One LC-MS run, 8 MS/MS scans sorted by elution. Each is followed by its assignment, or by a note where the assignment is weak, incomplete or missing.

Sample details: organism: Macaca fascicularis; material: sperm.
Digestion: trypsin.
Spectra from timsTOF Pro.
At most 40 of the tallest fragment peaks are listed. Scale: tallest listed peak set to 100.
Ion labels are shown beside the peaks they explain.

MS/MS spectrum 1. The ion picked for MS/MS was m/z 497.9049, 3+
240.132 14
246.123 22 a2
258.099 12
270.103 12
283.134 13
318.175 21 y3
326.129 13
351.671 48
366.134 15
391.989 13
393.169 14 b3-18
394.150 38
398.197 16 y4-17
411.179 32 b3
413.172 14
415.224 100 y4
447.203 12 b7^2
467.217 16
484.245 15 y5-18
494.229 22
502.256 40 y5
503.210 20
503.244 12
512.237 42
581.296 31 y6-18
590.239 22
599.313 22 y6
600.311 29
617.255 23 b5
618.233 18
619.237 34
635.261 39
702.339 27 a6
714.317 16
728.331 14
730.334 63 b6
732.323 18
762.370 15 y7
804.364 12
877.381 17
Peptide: C[Carbamidomethyl]LHHS[Dehydrated]IYPSPGNK
Confidence in the match: 75%
Also possible: none of these - 25%

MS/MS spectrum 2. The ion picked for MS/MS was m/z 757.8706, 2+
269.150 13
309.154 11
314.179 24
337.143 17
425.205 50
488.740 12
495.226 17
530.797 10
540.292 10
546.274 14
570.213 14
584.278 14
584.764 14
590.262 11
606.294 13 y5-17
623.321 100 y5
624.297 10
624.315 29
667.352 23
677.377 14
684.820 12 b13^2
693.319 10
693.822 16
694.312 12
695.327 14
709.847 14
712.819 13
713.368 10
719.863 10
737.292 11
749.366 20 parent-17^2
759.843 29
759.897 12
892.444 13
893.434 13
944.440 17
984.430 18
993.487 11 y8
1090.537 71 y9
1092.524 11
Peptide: PAGAQPC[Carbamidomethyl]PLPQHNK
Confidence in the match: 85%
Also possible: none of these - 15%

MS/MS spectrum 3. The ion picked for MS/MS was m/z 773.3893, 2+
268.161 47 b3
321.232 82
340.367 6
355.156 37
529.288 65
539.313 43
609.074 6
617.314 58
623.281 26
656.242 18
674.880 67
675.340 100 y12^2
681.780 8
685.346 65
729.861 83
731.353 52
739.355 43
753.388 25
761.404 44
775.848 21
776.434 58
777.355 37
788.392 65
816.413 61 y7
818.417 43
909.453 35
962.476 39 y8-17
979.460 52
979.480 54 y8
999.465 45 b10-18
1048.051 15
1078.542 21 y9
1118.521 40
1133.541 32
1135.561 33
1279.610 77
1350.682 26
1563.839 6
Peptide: PVAAEVYGTEEKPR
Confidence in the match: 90%

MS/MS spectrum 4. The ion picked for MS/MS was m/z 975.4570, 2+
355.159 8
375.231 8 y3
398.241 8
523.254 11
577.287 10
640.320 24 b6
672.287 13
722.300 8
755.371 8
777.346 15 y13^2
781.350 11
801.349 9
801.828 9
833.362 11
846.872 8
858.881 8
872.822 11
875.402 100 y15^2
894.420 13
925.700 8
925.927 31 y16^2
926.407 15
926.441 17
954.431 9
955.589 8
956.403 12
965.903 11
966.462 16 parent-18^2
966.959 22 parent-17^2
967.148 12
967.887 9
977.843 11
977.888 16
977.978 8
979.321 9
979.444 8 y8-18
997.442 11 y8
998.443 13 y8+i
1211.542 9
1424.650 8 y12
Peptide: VTPVENT[Dehydrated]MVDQTDYSIR
Confidence in the match: 15%
Also possible: VTPVENTMVDQT[Dehydrated]DYSIR - 10%; VTPVENTMVD[Dehydrated]QTDYSIR - 5%; VTPVENTMVDQTD[Dehydrated]YSIR - 5%; none of these - 65%
These differ only in where the modification sits.

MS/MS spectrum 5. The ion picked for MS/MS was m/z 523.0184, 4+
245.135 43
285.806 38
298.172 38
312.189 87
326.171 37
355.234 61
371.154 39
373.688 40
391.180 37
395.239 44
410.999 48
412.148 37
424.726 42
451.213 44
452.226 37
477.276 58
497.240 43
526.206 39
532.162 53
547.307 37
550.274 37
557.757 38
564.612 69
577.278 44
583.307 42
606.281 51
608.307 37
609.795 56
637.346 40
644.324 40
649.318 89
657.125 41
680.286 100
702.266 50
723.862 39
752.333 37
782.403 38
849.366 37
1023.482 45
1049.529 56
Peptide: none found

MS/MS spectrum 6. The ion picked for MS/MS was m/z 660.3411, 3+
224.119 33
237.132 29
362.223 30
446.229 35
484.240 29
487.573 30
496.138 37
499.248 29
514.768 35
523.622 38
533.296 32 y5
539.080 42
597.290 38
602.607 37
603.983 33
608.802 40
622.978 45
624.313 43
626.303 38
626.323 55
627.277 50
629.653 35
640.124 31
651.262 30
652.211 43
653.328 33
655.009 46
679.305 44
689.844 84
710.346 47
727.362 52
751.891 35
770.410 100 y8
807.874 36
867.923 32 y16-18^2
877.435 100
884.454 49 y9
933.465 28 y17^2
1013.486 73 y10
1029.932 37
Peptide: LLFEVHNIENAS[Dehydrated]PATVSR
Confidence in the match: 30%
Also possible: none of these - 70%

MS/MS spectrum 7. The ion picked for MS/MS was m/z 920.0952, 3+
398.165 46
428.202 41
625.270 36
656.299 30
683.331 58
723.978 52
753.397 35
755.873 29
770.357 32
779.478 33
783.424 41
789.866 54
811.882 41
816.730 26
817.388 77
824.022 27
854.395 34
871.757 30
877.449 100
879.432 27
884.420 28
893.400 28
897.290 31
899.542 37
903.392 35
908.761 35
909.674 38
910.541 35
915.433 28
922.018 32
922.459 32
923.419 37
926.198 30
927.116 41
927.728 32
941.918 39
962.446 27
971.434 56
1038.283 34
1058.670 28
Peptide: unassigned

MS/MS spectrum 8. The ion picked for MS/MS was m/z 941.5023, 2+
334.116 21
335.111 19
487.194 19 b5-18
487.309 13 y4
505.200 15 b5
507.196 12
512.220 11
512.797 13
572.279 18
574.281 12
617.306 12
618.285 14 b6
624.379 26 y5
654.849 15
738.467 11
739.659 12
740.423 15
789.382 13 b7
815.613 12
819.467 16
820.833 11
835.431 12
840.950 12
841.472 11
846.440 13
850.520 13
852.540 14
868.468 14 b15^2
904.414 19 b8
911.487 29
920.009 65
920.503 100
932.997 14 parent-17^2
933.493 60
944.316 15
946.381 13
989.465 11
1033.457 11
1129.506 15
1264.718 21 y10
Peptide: SNMATLK[Carbamyl]DQLIHNLLK
Confidence in the match: 40%
Also possible: none of these - 60%